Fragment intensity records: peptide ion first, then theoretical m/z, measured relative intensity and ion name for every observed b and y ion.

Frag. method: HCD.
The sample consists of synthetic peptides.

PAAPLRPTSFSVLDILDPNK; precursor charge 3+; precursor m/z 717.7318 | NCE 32
147.113 24 y1
169.097 61 b2
240.134 44 b3
261.156 11 y2
358.208 100 y3
473.235 19 y4
519.790 5 b10++
563.306 24 b11++
586.320 22 y5
669.382 4 b13++
699.404 24 y6
726.896 26 b14++
814.430 32 y7
927.515 24 y8
946.020 4 b18++
956.531 42 y17++
992.049 37 y18++
1026.583 5 y9
1027.568 31 y19++
1038.573 6 b10
1125.605 14 b11
1224.674 10 b12
1337.758 6 b13
1452.785 5 b14

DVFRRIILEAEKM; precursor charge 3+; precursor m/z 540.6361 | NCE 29
150.058 25 y1
278.153 9 y2
337.690 2 b5++
450.774 1 b7++
478.233 2 y4
507.316 2 b8++
571.838 12 b9++
607.356 19 b10++
671.878 100 b11++
720.360 1 y6
735.925 57 b12++

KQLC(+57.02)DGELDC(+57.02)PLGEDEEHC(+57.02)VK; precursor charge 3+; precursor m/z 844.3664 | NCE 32
147.113 10 y1
246.181 3 y2
257.161 5 b2
370.245 14 b3
406.212 21 y3
416.187 5 b7++
458.695 6 y7++
472.729 2 b8++
530.276 7 b4
543.271 27 y4
551.727 15 y9++
608.269 5 y10++
610.258 5 b10++
645.302 15 b5
656.796 39 y11++
672.313 14 y5
702.324 6 b6
736.811 15 y12++
794.324 3 y13++
801.356 16 y6
831.367 47 b7
916.383 27 y7
943.898 3 y16++
944.451 23 b8
1045.426 17 y8
1059.478 49 b9
1081.427 3 y18++
1102.447 100 y9
1137.969 3 y19++
1192.993 1 b20++
1215.531 24 y10
1219.508 43 b10
1312.584 46 y11
1429.645 3 b12
1472.615 6 y12
1587.641 4 y13
1700.725 1 y14

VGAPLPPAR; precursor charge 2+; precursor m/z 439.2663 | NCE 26
157.097 24 b2
220.634 25 y4++
228.134 13 b3
277.176 1 y5++
325.187 3 b4
325.703 58 y6++
343.209 4 y3
361.221 8 y7++
389.732 3 y8++
438.271 4 b5
440.262 100 y4
553.346 11 y5
650.398 58 y6
721.436 4 y7
778.457 24 y8